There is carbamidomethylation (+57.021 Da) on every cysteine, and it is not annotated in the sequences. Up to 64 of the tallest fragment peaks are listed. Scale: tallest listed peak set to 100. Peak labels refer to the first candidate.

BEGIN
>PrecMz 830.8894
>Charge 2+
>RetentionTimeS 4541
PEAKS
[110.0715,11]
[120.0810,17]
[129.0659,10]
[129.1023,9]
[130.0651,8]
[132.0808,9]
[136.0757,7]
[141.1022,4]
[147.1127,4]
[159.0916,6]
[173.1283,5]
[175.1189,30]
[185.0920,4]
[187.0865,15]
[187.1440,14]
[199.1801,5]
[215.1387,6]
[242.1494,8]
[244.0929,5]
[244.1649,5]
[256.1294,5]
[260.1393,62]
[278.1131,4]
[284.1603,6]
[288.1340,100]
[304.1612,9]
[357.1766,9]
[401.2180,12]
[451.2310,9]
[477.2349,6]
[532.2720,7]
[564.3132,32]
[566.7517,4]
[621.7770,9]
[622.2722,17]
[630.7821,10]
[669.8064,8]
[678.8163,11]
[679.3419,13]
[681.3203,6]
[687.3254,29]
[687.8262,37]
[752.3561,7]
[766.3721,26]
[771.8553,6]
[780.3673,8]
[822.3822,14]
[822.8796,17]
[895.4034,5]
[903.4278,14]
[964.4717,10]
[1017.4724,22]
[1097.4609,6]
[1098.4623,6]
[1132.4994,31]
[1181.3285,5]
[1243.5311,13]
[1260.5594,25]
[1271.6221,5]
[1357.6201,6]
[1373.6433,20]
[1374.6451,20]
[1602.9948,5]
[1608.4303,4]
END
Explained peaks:
175.1189  y(1)
304.1612  y(2)
451.2310  y(3)
564.3132  y(4)
679.3419  y(5)
766.3721  y(6)
903.4278  y(7)
1017.4724  y(8)
1132.4994  y(9)
566.7517  y(9) 2+
1260.5594  y(10)
630.7821  y(10) 2+
1373.6433  y(11)
687.3254  y(11) 2+
780.3673  y(12) 2+
288.1340  b(2)
401.2180  b(3)
895.4034  b(7)
1097.4609  b(9)
1357.6201  b(11)
1243.5311  y(10)-NH3
621.7770  y(10)-H2O 2+
622.2722  y(10)-NH3 2+
678.8163  y(11)-NH3 2+
771.8553  y(12)-NH3 2+
260.1393  a(2)
822.3822  parent-NH3 2+
242.1494  LQ internal
244.0929  QD internal
357.1766  LQD internal
110.0715  immonium H
120.0810  immonium F
159.0916  immonium W
687.8262  y(11) 2+ isotope
822.8796  parent-NH3 2+ isotope
1098.4623  b(9) isotope
1374.6451  y(11) isotope
Call: TWLQDNHSDLFER (confident, 99%)
Mods: none
Calculated mass: 1659.7641 Da
Precursor error: +0.1 ppm
Matched intensity: 79%
Backbone bonds with an ion: 12 of 12
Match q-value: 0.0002
Taxon: Phaffia rhodozyma
Measured neutral mass: 1659.764 Da
Residues whose order the peaks leave open: none

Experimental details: Species: Phaffia rhodozyma. The sample: strain: CBS 6938; material: cells; time: 12 h culture; extract: K-ε-GG ubiquitin remnant peptide enrichment. Protein digestion was performed with trypsin. Precursors were fragmented using HCD; instrument: Q Exactive HF-X.